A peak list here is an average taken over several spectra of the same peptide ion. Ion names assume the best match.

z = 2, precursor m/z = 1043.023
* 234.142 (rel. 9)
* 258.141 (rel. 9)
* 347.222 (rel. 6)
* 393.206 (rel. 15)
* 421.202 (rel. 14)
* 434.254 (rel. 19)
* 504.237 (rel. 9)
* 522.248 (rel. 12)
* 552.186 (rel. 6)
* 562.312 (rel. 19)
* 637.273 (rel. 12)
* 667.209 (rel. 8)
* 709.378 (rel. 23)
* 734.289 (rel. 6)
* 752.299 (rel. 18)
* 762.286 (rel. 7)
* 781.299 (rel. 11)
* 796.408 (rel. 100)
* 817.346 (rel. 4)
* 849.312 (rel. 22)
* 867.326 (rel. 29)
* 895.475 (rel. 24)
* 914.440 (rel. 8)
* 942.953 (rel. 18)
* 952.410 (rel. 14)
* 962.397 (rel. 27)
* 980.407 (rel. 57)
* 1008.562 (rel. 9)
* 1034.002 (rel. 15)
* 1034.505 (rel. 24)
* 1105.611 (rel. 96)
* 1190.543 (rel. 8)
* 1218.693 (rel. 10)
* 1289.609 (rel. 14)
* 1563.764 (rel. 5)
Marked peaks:
234.14  y2 +SK
347.22  y3 +I
434.25  y4 +S
562.31  y5 +Q
709.38  y6 +F
796.41  y7 +S
895.48  y8 +V
1008.56  y9 +L
1105.61  y10 +P
1218.69  y11 +L
1563.76  y14 +DDD
914.44  y16²⁺ +YT
942.95  y17²⁺ +G
258.14  b3 +SLG
421.20  b4 +Y
522.25  b5 +T
637.27  b6 +D
752.30  b7 +D
867.33  b8 +D
980.41  b9 +L
1190.54  b11 +PL
1289.61  b12 +V
504.24  b5-H2O
734.29  b7-H2O
849.31  b8-H2O
962.40  b9-H2O
393.21  a4
952.41  a9
1034.00  parent-H2O²⁺
1034.51  parent-NH3²⁺
Potential peptides:
  SLGYTDDDLPLVSFQSISK	99%
Modifications: none; Elemental formula: C93H145N21O33; Share of listed intensity explained: 95%; Order not shown by the fragments: S1-L2, S18-K19

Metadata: Sample origin: Zea mays. Fragmentation by CID.